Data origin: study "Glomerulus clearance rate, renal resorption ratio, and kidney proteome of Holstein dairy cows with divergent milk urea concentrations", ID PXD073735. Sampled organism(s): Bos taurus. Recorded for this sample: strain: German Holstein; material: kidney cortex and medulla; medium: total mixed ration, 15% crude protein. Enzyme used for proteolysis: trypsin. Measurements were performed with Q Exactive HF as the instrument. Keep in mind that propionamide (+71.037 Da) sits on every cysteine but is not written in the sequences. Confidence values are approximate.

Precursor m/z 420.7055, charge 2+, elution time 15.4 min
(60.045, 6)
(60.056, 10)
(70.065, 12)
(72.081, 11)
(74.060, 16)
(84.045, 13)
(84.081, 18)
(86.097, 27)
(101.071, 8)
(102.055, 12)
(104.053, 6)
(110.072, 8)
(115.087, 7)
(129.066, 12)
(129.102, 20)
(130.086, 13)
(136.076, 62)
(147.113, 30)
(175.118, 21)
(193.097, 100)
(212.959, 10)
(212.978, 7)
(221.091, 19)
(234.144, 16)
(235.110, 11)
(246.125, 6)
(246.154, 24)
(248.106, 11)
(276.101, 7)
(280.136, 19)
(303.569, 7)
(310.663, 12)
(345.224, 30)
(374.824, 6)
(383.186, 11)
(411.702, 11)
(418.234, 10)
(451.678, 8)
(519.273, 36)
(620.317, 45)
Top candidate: GYTCVAR
Certainty: 99%
Monoisotopic mass: 839.3960 Da | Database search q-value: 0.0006
Marked peaks:
V immonium: 72.081
T immonium: 74.060
Y immonium: 136.076
y1: 175.118
a2: 193.097
b2: 221.091
y2: 246.154
int. TC-CO: 248.106
int. TC: 276.101
y5++: 310.663
y3: 345.224
y6-H2O++: 383.186
p-H2O++: 411.702
y4: 519.273
y5: 620.317